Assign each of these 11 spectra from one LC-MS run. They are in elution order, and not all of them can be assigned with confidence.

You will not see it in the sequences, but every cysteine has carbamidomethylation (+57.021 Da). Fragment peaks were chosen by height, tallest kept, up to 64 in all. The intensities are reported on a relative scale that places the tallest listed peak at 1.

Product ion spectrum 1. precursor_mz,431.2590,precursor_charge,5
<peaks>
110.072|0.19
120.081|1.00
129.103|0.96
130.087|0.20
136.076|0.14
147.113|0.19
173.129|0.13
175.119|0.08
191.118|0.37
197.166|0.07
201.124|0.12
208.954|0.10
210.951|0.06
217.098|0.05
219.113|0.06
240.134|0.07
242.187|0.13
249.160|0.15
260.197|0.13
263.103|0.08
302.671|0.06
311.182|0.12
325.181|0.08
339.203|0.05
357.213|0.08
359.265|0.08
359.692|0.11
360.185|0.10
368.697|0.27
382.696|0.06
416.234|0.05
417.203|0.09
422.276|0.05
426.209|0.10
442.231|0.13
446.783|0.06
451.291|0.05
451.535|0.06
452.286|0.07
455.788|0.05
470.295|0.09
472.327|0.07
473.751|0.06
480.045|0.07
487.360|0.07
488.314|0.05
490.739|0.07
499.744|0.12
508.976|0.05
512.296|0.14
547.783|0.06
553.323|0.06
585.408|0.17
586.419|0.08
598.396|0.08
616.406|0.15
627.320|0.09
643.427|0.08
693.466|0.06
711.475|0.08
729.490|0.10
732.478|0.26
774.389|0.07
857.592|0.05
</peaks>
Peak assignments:
147.113: y1 +K
260.197: y2 +L
359.265: y3 +V
487.360: y4 +K
616.406: y5 +E
729.490: y6 +I
219.113: b2 +AF
129.103: y1-H2O
130.087: y1-NH3
242.187: y2-H2O
598.396: y5-H2O
711.475: y6-H2O
191.118: a2
339.203: int(EKV-H2O)
357.213: int(EKV)
470.295: int(IEKV)
512.296: int(LRQN)
110.072: immonium H
120.081: immonium F
Putative peptide: AFDLRQNHSILKIEKVLK [0.90]

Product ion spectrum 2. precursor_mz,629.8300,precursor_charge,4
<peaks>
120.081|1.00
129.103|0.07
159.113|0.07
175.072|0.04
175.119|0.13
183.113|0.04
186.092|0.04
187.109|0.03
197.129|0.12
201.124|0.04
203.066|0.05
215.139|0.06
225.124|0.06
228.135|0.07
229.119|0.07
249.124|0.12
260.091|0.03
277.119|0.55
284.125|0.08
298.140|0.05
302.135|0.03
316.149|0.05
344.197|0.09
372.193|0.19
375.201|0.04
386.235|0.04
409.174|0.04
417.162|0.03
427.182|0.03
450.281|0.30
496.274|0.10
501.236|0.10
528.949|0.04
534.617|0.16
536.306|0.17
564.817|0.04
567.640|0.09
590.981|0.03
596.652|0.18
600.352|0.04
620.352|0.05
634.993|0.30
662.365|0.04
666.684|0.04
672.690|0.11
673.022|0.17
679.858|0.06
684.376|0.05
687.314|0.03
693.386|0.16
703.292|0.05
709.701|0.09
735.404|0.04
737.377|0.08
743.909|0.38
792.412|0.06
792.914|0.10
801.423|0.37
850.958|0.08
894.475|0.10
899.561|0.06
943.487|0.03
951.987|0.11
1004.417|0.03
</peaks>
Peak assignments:
175.119: y1 +R
899.561: y7
450.281: y7^2
536.306: y9^2 +GD
600.352: y10^2 +K
693.386: y12^2 +EG
743.909: y13^2 +T
496.274: y13^3
801.423: y14^2 +D
534.617: y14^3
850.958: y15^2 +V
567.640: y15^3
894.475: y16^2 +S
596.652: y16^3
951.987: y17^2 +D
634.993: y17^3
672.690: y18^3 +I
225.124: b2 +[Gln->pyro-Glu]-QL
372.193: b3 +F
501.236: b4 +E
620.352: y11-NH3^2
684.376: y12-H2O^2
792.412: y14-H2O^2
792.914: y14-NH3^2
197.129: a2
344.197: a3
159.113: int(SV-CO)
175.072: int(DS-CO)
187.109: int(SV)
201.124: int(ID-CO)
203.066: int(DS)
229.119: int(ID)
249.124: int(FE-CO)
277.119: int(FE)
284.125: int(DSV-H2O)
298.140: int(IDS-H2O)
302.135: int(DSV)
316.149: int(IDS)
417.162: int(DSVD)
120.081: immonium F
673.022: y18^3 iso1
Putative peptide: [Gln->pyro-Glu]-QLFEIDSVDTEGKGDIQQARKR [0.90]

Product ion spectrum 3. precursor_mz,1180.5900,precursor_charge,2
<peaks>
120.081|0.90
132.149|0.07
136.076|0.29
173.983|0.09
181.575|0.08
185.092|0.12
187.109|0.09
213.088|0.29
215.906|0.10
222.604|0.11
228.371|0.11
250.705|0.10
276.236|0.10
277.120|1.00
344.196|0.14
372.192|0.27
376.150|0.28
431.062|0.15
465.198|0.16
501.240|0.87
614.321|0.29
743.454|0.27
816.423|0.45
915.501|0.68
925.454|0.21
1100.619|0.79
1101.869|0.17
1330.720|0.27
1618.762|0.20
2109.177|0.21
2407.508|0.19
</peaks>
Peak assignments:
743.454: y6
915.501: y8 +GD
1100.619: y10 +GK
1330.720: y12 +TE
816.423: y15^2 +SVD
372.192: b3 +[Gln->pyro-Glu]-QLF
501.240: b4 +E
614.321: b5 +I
344.196: a3
187.109: int(SV)
277.120: int(FE)
120.081: immonium F
Putative peptide: [Gln->pyro-Glu]-QLFEIDSVDTEGKGDIQQARK [0.90]

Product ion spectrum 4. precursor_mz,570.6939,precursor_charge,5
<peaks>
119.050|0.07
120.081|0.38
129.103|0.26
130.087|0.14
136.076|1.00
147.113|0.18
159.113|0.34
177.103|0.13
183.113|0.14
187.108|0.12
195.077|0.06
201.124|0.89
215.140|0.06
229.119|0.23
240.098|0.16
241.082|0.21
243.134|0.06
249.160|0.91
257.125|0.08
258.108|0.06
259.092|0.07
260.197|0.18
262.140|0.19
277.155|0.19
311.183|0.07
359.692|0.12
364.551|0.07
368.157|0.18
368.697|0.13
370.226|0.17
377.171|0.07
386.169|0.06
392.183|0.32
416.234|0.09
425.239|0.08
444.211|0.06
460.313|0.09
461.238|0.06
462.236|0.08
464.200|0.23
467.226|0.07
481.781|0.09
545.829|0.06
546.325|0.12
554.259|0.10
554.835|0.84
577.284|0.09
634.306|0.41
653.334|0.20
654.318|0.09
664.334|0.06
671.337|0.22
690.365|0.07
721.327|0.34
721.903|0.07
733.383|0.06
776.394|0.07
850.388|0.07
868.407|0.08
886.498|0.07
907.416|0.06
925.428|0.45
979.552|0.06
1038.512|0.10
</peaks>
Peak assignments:
147.113: y1 +K
260.197: y2 +L
460.313: y4 +SI
554.835: y9^2
370.226: y9^3
886.498: y15^2
277.155: b2 +YL
392.183: b3 +D
634.306: b5 +LE
129.103: y1-H2O
130.087: y1-NH3
545.829: y9-H2O^2
546.325: y9-NH3^2
249.160: a2
183.113: int(SI-H2O)
201.124: int(SI)
215.140: int(LE-CO)
229.119: int(LD)
241.082: int(EE-H2O)
243.134: int(LE)
259.092: int(EE)
462.236: int(KAFD)
120.081: immonium F
136.076: immonium Y
Putative peptide: YLDLEEEADTTKAFDLRQNHSILK [0.90]
Probably mixed in: SVEQQVIGFSGLSDDK (3+), giving b2 187.108, y2 262.140, y3 377.171, b4 444.211, y4 464.200, y5 577.284, b6 671.337, y8 868.407, y9 925.428, y10 1038.512

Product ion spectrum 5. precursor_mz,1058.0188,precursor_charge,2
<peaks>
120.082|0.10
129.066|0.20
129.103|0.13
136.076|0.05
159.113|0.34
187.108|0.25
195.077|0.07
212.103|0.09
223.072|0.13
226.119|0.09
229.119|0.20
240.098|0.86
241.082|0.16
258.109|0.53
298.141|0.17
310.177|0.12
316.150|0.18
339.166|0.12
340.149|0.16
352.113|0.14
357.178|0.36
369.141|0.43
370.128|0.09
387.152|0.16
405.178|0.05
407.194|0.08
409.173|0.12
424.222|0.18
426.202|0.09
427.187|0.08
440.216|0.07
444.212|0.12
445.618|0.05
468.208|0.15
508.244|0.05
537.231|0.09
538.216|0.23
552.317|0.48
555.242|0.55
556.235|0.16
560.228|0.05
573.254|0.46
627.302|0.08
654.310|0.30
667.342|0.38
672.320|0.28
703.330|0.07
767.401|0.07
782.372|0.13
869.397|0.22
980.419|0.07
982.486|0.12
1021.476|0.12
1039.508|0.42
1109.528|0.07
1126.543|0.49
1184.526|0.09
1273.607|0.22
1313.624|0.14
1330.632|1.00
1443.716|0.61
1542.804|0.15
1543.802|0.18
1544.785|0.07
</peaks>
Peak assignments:
310.177: y2 +YK
424.222: y3 +N
552.317: y4 +K
667.342: y5 +D
782.372: y6 +D
869.397: y7 +S
982.486: y8 +L
1039.508: y9 +G
1126.543: y10 +S
1273.607: y11 +F
1330.632: y12 +G
1443.716: y13 +I
187.108: b2 +SV
316.150: b3 +E
444.212: b4 +Q
573.254: b5 +Q[Deamidated]
672.320: b6 +V
129.103: y1-H2O
407.194: y3-NH3
298.141: b3-H2O
426.202: b4-H2O
427.187: b4-NH3
555.242: b5-H2O
654.310: b6-H2O
767.401: b7-H2O
159.113: a2
229.119: int(VE)
240.098: int(EQ-H2O)
258.109: int(EQ)
339.166: int(VEQ-H2O)
357.178: int(VEQ)
369.141: int(EQQ[Deamidated]-H2O)
387.152: int(EQQ[Deamidated])
120.082: immonium F
136.076: immonium Y
Putative peptide: SVEQQ[Deamidated]VIGFSGLSDDKNYK [0.98]

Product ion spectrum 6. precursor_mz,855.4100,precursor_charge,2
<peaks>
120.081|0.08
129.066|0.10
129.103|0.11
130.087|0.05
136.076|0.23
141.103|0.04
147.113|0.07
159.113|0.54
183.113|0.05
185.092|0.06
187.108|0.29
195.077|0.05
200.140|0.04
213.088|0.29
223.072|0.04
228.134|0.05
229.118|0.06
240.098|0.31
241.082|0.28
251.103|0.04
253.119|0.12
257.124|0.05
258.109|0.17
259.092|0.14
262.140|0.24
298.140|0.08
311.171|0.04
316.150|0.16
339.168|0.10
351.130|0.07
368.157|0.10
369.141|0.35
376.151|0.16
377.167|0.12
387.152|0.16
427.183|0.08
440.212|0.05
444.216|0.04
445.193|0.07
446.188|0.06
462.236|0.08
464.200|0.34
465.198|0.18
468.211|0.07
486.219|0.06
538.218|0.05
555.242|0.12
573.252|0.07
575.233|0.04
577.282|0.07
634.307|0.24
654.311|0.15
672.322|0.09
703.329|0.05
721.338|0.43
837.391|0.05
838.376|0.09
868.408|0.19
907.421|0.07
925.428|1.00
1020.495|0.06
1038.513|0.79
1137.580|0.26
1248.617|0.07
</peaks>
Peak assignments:
147.113: y1 +K
262.140: y2 +D
377.167: y3 +D
464.200: y4 +S
577.282: y5 +L
634.307: y6 +G
721.338: y7 +S
868.408: y8 +F
925.428: y9 +G
1038.513: y10 +I
1137.580: y11 +V
187.108: b2 +SV
316.150: b3 +E
445.193: b4 +Q[Deamidated]
573.252: b5 +Q
672.322: b6 +V
129.103: y1-H2O
130.087: y1-NH3
446.188: y4-H2O
703.329: y7-H2O
907.421: y9-H2O
1020.495: y10-H2O
1248.617: y12-NH3
298.140: b3-H2O
427.183: b4-H2O
555.242: b5-H2O
654.311: b6-H2O
159.113: a2
200.140: int(QV-CO)
228.134: int(QV)
229.118: int(VE)
241.082: int(EQ[Deamidated]-H2O)
258.109: int(Q[Deamidated]Q)
259.092: int(EQ[Deamidated])
369.141: int(EQ[Deamidated]Q-H2O)
387.152: int(EQ[Deamidated]Q)
486.219: int(VEQ[Deamidated]Q)
120.081: immonium F
Putative peptide: SVEQ[Deamidated]QVIGFSGLSDDK [0.80]; or SVEQQ[Deamidated]VIGFSGLSDDK [0.10]

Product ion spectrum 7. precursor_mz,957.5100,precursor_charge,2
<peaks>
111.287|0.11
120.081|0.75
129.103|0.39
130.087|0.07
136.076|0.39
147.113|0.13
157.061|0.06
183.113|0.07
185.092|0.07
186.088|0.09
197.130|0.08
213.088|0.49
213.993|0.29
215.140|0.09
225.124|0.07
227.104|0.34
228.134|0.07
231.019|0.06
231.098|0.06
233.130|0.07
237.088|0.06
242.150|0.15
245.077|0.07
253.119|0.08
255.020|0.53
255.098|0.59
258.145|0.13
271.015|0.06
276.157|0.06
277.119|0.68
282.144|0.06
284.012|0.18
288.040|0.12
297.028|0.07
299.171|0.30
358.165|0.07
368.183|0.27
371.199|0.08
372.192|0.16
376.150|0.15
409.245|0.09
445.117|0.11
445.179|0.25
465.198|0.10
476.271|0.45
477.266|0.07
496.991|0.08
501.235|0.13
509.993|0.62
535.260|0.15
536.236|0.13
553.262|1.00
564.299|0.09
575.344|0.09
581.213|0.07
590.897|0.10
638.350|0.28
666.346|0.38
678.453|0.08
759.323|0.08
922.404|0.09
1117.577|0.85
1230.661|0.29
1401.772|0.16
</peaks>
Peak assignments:
147.113: y1 +K
276.157: y2 +E
476.271: y4 +SL
575.344: y5 +V
1117.577: y10
1230.661: y11 +I
129.103: y1-H2O
130.087: y1-NH3
258.145: y2-H2O
255.098: b2-H2O
368.183: b3-H2O
553.262: b5-H2O
666.346: b6-H2O
299.171: int(LQG)
358.165: int(LDE)
Putative peptide: [Acetyl]-TELQGLIGQLDEVSLEK [0.90]

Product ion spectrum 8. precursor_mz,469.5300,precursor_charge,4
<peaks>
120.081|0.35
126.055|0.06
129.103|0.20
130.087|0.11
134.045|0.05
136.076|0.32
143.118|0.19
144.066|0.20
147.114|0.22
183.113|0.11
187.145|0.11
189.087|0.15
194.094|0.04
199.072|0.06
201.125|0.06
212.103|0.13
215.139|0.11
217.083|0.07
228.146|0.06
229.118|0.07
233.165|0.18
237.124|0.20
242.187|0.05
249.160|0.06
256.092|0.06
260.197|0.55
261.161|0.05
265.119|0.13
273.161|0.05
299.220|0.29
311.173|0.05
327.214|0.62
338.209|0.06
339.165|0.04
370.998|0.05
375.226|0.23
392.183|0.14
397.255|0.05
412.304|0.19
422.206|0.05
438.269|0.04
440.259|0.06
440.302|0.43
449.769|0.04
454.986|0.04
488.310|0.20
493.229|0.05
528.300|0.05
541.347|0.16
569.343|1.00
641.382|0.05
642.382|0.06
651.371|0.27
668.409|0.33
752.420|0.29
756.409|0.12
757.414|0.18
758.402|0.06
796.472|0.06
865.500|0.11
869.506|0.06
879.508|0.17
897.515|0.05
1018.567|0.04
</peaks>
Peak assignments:
147.114: y1 +K
260.197: y2 +L
375.226: y3 +D
488.310: y4 +I
651.371: y5 +Y
752.420: y6 +T
865.500: y7 +I
228.146: b2 +RA
327.214: b3 +V
440.302: b4 +I
569.343: b5 +E
668.409: b6 +V
796.472: b7 +Q
897.515: b8 +T
129.103: y1-H2O
130.087: y1-NH3
242.187: y2-H2O
879.508: b8-H2O
440.259: b8-H2O^2
299.220: a3
412.304: a4
541.347: a5
187.145: int(TL-CO)
201.125: int(EV-CO)
215.139: int(TL)
229.118: int(EV)
237.124: int(TY-CO)
265.119: int(TY)
392.183: int(YID)
493.229: int(TYID)
136.076: immonium Y
Putative peptide: RAVIEVQTLITYIDLK [0.99]

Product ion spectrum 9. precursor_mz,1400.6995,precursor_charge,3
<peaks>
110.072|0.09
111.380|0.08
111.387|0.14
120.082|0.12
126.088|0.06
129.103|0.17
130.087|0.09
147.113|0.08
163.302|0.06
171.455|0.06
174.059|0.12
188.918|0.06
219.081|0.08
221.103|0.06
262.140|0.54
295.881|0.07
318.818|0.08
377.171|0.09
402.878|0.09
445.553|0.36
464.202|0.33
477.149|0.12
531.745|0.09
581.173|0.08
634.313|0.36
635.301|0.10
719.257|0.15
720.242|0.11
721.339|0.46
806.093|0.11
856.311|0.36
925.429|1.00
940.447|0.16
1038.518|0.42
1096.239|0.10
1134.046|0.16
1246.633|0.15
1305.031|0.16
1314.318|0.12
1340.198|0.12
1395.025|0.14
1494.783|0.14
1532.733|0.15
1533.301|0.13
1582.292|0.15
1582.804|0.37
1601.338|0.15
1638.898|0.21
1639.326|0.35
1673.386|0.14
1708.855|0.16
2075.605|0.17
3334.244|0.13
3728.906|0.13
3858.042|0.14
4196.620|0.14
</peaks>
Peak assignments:
147.113: y1 +K
262.140: y2 +D
377.171: y3 +D
464.202: y4 +S
634.313: y6 +GL
721.339: y7 +S
925.429: y9 +GF
1038.518: y10 +I
1708.855: y16
174.059: b1 +[Acetyl]-M
477.149: b4 +DMG
719.257: b6 +NQ
856.311: b7 +H
940.447: b16^2
1246.633: b21^2
129.103: y1-H2O
130.087: y1-NH3
1395.025: p-NH3^3
110.072: immonium H
120.082: immonium F
Putative peptide: [Acetyl]-MDMGNQHPSISRLQEIQKEVKSVEQQVIGFSGLSDDK [0.90]

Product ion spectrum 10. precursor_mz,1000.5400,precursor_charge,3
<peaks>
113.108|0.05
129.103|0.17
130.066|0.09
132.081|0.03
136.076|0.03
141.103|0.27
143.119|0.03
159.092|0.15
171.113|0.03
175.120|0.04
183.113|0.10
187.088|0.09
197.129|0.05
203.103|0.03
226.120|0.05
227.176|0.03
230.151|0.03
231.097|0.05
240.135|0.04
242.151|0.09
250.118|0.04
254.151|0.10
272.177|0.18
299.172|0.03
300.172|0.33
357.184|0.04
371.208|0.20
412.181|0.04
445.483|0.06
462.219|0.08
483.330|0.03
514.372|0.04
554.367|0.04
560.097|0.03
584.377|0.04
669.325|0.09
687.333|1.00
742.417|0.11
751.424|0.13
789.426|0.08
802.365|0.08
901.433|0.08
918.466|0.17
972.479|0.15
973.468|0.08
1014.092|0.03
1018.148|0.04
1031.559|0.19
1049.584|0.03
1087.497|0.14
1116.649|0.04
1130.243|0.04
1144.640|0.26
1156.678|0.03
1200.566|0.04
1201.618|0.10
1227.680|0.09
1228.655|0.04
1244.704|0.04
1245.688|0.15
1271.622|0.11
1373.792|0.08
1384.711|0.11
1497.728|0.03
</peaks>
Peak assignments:
203.103: y3^2 +EEK
462.219: y4 +G
687.333: y6 +PQ
802.365: y7 +D
901.433: y8 +V
972.479: y9 +A
1087.497: y10 +D
1200.566: y11 +L
1271.622: y12 +A
1384.711: y13 +L
789.426: b6
918.466: b7 +E
1031.559: b8 +L
1144.640: b9 +L
1245.688: b10 +T
1373.792: b11 +K
751.424: b12^2 +Q
1014.092: b17^2
1049.584: b18^2 +A
129.103: y1-H2O
130.066: y2-NH3^2
669.325: y6-H2O
1227.680: b10-H2O
1228.655: b10-NH3
742.417: b12-H2O^2
250.118: a2
1116.649: a9
143.119: int(AV-CO)
171.113: int(AV)
226.120: int(PQ)
227.176: int(LL)
230.151: int(TK)
242.151: int(QL)
412.181: int(PQGE)
483.330: int(KQLL)
136.076: immonium Y
Putative peptide: NYIRLEELLTKQLLALDAVDPQGEEK at M+1 [0.90]

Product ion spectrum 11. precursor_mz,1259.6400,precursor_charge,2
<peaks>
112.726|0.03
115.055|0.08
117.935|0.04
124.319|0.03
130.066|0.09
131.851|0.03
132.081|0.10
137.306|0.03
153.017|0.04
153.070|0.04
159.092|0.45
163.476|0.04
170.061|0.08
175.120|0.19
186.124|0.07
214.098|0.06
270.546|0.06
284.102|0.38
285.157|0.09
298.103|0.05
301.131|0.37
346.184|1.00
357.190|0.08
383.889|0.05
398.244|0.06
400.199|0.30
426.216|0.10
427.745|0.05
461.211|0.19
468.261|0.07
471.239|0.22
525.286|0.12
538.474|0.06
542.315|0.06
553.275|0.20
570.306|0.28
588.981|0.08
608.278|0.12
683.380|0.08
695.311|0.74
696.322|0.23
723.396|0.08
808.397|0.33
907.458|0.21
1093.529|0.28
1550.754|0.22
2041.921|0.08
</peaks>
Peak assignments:
175.120: y1 +R
346.184: y3 +GN
461.211: y4 +D
608.278: y5 +F
695.311: y6 +S
808.397: y7 +L
907.458: y8 +V
1093.529: y10 +GE
1550.754: y14
357.190: b3 +AVW
471.239: b4 +N
570.306: b5 +V
683.380: b6 +L
553.275: b5-NH3
723.396: b7-NH3
285.157: int(LGN)
301.131: int(WN)
398.244: int(LGNL)
400.199: int(VWN)
159.092: immonium W
Putative peptide: AVWNVLGNLSEIQGEVLSFDGNR at M+1 [0.65]; or AVWNVLGN[Deamidated]LSEIQGEVLSFDGNR [0.25]

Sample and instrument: The sample is from Homo sapiens. Digestion protease: trypsin. The experiment used HCD for fragmentation.